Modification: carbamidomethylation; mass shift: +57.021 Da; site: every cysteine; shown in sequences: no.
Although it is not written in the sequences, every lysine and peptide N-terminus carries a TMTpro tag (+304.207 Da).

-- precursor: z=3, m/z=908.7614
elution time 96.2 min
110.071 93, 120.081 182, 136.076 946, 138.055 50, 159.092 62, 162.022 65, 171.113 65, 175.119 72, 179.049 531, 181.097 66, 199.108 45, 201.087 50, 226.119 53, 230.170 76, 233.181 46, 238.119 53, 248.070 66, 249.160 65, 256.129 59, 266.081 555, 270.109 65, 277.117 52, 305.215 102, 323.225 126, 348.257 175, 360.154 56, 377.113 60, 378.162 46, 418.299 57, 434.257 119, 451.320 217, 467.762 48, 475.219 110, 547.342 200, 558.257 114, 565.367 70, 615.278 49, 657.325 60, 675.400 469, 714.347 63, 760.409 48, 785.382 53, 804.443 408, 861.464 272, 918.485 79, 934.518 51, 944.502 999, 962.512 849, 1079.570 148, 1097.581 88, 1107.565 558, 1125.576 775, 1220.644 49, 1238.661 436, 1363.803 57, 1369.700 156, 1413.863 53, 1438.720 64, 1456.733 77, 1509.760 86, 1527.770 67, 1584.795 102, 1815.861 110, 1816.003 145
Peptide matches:
1. ELQEGTYIMSAGPTFETVAESC [0.99]
Formula: C111[13C]7H183N25[15N]2O42S2
Calculated mass: 2723.2631 Da
Backbone bonds with an ion: 14 of 21
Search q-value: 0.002
Precursor neutral mass: 2723.262 Da
Peptide ends: one end was not made by the enzyme
Stretches of unproven order: P13-E20
Identified fragments:
110.071 93 "none", 120.081 182 "F immonium", 136.076 946 "Y immonium", 138.055 50 "none", 159.092 62 "none", 162.022 65 "none", 171.113 65 "internal-VA", 175.119 72 "none", 179.049 531 "y1", 181.097 66 "internal-PT-H2O", 199.108 45 "internal-PT", 201.087 50 "internal-AE", 226.119 53 "internal-AGP", 230.170 76 "none", 233.181 46 "none", 238.119 53 "internal-GPT-H2O", 248.070 66 "y2-H2O", 249.160 65 "none", 256.129 59 "internal-GPT", 266.081 555 "y2", 270.109 65 "none", 277.117 52 "internal-FE", 305.215 102 "intact tag", 323.225 126 "none", 348.257 175 "none", 360.154 56 "none", 377.113 60 "y3-H2O", 378.162 46 "none", 418.299 57 "none", 434.257 119 "b1", 451.320 217 "none", 467.762 48 "none", 475.219 110 "internal-PTFE", 547.342 200 "b2", 558.257 114 "none", 565.367 70 "none", 615.278 49 "none", 657.325 60 "none", 675.400 469 "b3", 714.347 63 "none", 760.409 48 "none", 785.382 53 "none", 804.443 408 "b4", 861.464 272 "b5", 918.485 79 "none", 934.518 51 "a6", 944.502 999 "b6-H2O", 962.512 849 "b6", 1079.570 148 "none", 1097.581 88 "a7", 1107.565 558 "b7-H2O", 1125.576 775 "b7", 1220.644 49 "b8-H2O", 1238.661 436 "b8", 1363.803 57 "none", 1369.700 156 "b9", 1413.863 53 "none", 1438.720 64 "b10-H2O", 1456.733 77 "b10", 1509.760 86 "b11-H2O", 1527.770 67 "b11", 1584.795 102 "b12", 1815.861 110 "none", 1816.003 145 "none"

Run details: The sample is from Rattus norvegicus. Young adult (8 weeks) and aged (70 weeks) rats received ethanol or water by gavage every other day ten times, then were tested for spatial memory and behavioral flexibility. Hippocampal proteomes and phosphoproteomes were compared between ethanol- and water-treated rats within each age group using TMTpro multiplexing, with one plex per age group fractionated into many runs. Sample conditions: material: hippocampus; time: aged (70 weeks old at start); tmt mix: ethanol gavage and water gavage rats; fraction: 15. Protein cleavage by trypsin. MS used: Q Exactive HF.